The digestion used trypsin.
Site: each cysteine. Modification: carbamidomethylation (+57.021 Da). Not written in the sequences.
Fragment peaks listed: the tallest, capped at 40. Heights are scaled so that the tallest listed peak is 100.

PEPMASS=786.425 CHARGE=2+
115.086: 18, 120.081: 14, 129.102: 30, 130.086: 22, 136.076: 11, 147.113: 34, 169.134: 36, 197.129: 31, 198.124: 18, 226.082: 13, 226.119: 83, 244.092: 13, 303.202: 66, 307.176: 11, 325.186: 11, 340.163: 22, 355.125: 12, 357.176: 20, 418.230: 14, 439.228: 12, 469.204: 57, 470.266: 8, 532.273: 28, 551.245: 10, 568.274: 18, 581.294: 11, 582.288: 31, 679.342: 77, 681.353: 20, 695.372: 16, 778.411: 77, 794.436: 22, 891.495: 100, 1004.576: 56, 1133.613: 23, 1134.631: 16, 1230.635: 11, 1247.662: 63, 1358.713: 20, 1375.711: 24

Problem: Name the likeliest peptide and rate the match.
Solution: VPQNEIIVFNDGVK (confidence 0.99)

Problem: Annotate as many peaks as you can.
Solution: 147.113 (y1); 303.202 (y3); 418.230 (y4); 532.273 (y5); 679.342 (y6); 778.411 (y7); 891.495 (y8); 1004.576 (y9); 1133.613 (y10); 1247.662 (y11); 1375.711 (y12); 197.129 (b2); 325.186 (b3); 439.228 (b4); 568.274 (b5); 681.353 (b6); 794.436 (b7); 129.102 (y1-H2O); 130.086 (y1-NH3); 1230.635 (y11-NH3); 1358.713 (y12-NH3); 307.176 (b3-H2O); 551.245 (b5-NH3); 169.134 (a2); 198.124 (int. PQ-CO); 226.082 (int. NE-H2O); 226.119 (int. PQ); 244.092 (int. NE); 340.163 (int. PQN); 357.176 (int. NEI); 469.204 (int. PQNE); 582.288 (int. PQNEI); 695.372 (int. PQNEII); 120.081 (imm(F))

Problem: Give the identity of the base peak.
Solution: Ion: y8. m/z: 891.495. Corresponds to the last 8 residues (IVFNDGVK), charge 1+.

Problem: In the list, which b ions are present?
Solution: b2, b3, b4, b5, b6 and b7.

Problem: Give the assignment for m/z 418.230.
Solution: m/z: 418.230 | Ion: y4 | Description: the last 4 residues (DGVK), charge 1+